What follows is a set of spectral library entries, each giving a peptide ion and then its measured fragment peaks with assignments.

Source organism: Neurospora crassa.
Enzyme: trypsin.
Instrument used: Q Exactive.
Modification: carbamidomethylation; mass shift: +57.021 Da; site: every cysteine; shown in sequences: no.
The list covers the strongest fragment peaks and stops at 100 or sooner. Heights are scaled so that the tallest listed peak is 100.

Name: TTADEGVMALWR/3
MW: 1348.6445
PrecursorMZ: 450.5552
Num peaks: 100
101.072 2
102.055 5 imm E
104.053 53 imm M
110.072 5
112.076 3
112.087 2 imm R-NH3
115.087 2
116.071 2
120.081 11
127.087 2
129.103 6 int GV-CO
130.069 2
130.087 16
132.081 2
136.076 2
141.066 6
141.103 4
145.097 3 int TA-CO
147.113 3
155.082 2 int TA-H2O
157.097 6 int GV
157.109 2 y1-H2O
157.134 7 int AL-CO
158.092 9 y1-NH3
159.077 6 int AD-CO
159.092 26 imm W
167.083 2
170.061 5
172.112 5
173.093 2 int TA
175.092 14 int MA-CO
175.107 6 a2
175.120 48 y1
183.113 2
184.074 5
185.092 13 b2-H2O
185.129 4 int AL
187.072 17 int AD
187.087 2
201.123 5
203.085 13 int MA
203.103 9 b2
217.083 2 int DE-CO
224.104 1
229.109 2
238.119 1
240.134 5
245.077 10 int DE
251.123 3
252.099 2
256.130 5 b3-H2O
258.145 2
270.108 6 int TAD-H2O
272.176 4 int LW-CO
286.141 2 int EGV
288.120 7 int TAD
299.151 5
300.171 5 int LW
302.098 16 int DEG
316.169 6 int MAL
325.148 1
327.145 9
335.133 4
344.172 26 y2-NH3
353.146 8
361.199 36 y2
371.157 6 b4-H2O
373.135 6 int ADEG
385.134 3
389.167 8 b4
401.166 2 int DEGV
424.182 1
428.180 2
439.247 1
443.213 1
444.213 2
452.214 1
454.303 6
456.172 2
457.255 6 y3-NH3
474.284 49 y3
482.186 1
500.202 2 b5-H2O
512.208 1
521.196 2
527.265 5
528.287 1
539.208 11
545.321 100 y4
557.222 12 b6-H2O
575.230 5 b6
610.284 2
638.274 6
640.352 2
656.290 6 b7-H2O
674.294 2 b7
676.247 2
676.361 63 y5
832.445 6 y7
915.481 1
Certainty: 0.99

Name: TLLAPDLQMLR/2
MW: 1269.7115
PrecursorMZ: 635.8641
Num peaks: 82
101.071 9 imm Q
102.056 1
104.053 1 imm M
110.072 13
115.087 1
120.081 24
129.103 14
130.087 1
136.076 7
141.102 2 int AP-CO
142.123 3
143.118 4
147.113 5
155.082 1
157.134 5 int LA-CO
158.093 1 y1-NH3
159.092 3
169.097 3 int AP
169.134 1
173.093 1
173.129 3
175.119 13 y1
183.113 2
183.149 3
184.073 2
185.092 4 int PD-CO
185.129 4 int LA
185.164 1
187.144 100 a2
197.129 1 b2-H2O
199.181 4 int LL-CO
201.124 2 int DL-CO
211.145 3
213.087 10 int PD
215.139 79 b2
217.134 2
221.129 3
227.176 2 int LL
229.119 2 int DL
233.165 3
242.151 4 int LQ
244.165 1
245.078 3
245.130 2 int ML
247.144 1
261.160 2
268.165 4
271.176 1 y2-NH3
283.202 3
284.125 5 int APD
288.204 4 y2
310.213 3 b3-H2O
326.170 4 int PDL
328.223 20 b3
343.197 2
355.197 1
373.190 3 int LQM
374.205 1
383.193 2
402.215 1 y3-NH3
419.243 3 y3
436.737 13 y7^2+
454.232 5 int PDLQ
509.271 3
530.273 3 y4-NH3
547.303 6 y4
585.270 3 int PDLQM
643.355 1 y5-NH3
660.387 45 y5
662.383 3
667.379 3
698.349 1
758.381 3 y6-NH3
775.413 12 y6
855.431 3
872.467 56 y7
874.464 5
943.503 23 y8
945.495 3
1056.376 1
1056.588 20 y9
1058.587 2
Certainty: 0.99

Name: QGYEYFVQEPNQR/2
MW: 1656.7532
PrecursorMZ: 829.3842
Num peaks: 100
101.072 11 a1
102.055 15 imm E
120.081 10 imm F
129.066 2
129.103 16
136.076 84 imm Y
136.086 3
140.082 6
141.066 5
147.113 2
158.093 11 a2
159.092 2
168.077 31 b2-H2O
169.061 7 b2-NH3
175.119 20 y1
186.088 18 b2
193.097 8 int GY-CO
212.103 5 int PN
219.151 2
221.092 8 int GY
226.120 3
228.135 3 int VQ
244.129 2
247.108 2
258.108 6 int QE
265.119 7 int YE-CO
267.149 2
275.103 2 int YE-H2O
276.086 2
283.144 10 int YF-CO
286.151 2 y2-NH3
287.104 5
292.130 2
293.113 47 int YE
295.143 2
303.148 4
303.178 4 y2
304.129 27
311.139 5 int YF
331.140 13 b3-H2O
332.124 40 b3-NH3
340.161 7 int PNQ
349.151 30 b3
350.134 9 int GYE
357.182 2
358.176 2
375.201 2 int FVQ
387.166 2
400.194 7 y3-NH3
406.178 2
415.161 2
417.219 2 y3
422.169 2 int EYF-H2O
432.187 3
433.168 4
438.271 2
440.183 2 int EYF
456.176 7 int YEY
456.282 7
460.183 20 b4-H2O
461.168 43 b4-NH3
469.204 2 int QEPN
478.192 6 b4
480.219 7
497.249 24 y4-NH3
514.274 100 y4
522.267 2
578.225 7
595.245 5
596.238 5
597.249 2
606.224 2
607.247 2
623.244 9 b5-H2O
624.231 14 b5-NH3
625.305 7 y5-H2O
626.298 5
643.316 27 y5
753.361 7 y6-H2O
754.353 17 y6-NH3
770.313 2 b6-H2O
771.376 53 y6
820.374 8 precursor-H2O^2+
835.403 2
853.403 2
869.378 3 b7-H2O
870.443 58 y7
998.439 2
1000.477 5 y8-NH3
1017.303 2
1017.510 59 y8
1032.537 2
1089.556 2
1163.549 2 y9-NH3
1180.574 31 y9
1202.639 2
1292.584 3 y10-NH3
1309.619 17 y10
1310.605 8
1472.643 3
Certainty: 0.99

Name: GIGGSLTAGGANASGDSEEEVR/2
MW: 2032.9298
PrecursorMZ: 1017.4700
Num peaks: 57
101.072 12
110.072 14
127.763 8
129.103 13
136.076 9
143.118 16 a2
147.114 9
169.098 9
175.119 59 y1
183.113 11
202.083 11 int GGS
215.140 16 int LT
240.135 9
242.153 8
258.104 9
259.101 11
269.159 13
274.187 42 y2
292.256 9
297.157 34
311.173 9
315.164 11 int IGGS
341.181 12
344.194 19 a5
354.178 16 b5-H2O
369.192 12
372.188 15 b5
398.202 12
403.230 13 y3
404.226 10
437.211 12
439.103 17
457.105 15
508.245 14
526.262 11
527.758 9
532.275 20 y4
550.304 13
639.340 19 b8-H2O
642.347 9
690.392 36
736.074 11
748.347 84 y6
920.391 49 y8
953.432 16
1000.453 11
1007.424 83 y9
1078.458 42 y10
1192.493 35 y11
1263.529 17 y12
1269.675 12
1310.610 10
1320.536 32
1377.592 100 y14
1378.564 38
1448.619 73 y15
1549.655 31 y16
Certainty: 0.98